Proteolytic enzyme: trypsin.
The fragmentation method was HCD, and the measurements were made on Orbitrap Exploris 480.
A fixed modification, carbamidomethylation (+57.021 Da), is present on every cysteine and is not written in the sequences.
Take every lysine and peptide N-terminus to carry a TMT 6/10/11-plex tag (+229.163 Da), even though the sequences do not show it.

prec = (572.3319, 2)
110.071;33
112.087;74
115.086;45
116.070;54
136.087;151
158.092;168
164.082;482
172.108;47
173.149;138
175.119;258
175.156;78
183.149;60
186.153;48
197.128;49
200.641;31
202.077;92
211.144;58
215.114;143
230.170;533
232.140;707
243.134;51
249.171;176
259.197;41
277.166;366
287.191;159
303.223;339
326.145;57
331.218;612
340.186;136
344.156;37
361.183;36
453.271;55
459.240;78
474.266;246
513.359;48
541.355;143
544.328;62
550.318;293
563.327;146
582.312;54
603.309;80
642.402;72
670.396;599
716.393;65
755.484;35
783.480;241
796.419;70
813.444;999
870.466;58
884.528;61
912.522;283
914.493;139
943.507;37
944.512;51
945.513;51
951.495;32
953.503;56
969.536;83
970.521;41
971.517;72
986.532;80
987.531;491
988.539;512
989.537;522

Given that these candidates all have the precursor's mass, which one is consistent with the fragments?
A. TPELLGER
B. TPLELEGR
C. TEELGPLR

B

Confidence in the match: firm, 99%
Identified fragments: Imm-R-NH3 = 112.087 | y1-NH3 = 158.092 | y1 = 175.119 | int PL-CO = 183.149 | int PL = 211.144 | y2-NH3 = 215.114 | whole tag = 230.170 | y2 = 232.140 | int LE = 243.134 | a1 = 303.223 | b1 = 331.218 | int PLE = 340.186 | y3-NH3 = 344.156 | y3 = 361.183 | int PLEL = 453.271 | y4 = 474.266 | a3 = 513.359 | b3 = 541.355 | prec-H2O^2 = 563.327 | int PLELE = 582.312 | y5 = 603.309 | a4 = 642.402 | b4 = 670.396 | y6 = 716.393 | a5 = 755.484 | b5 = 783.480 | y7-NH3 = 796.419 | y7 = 813.444 | a6 = 884.528 | b6 = 912.522 | b7 = 969.536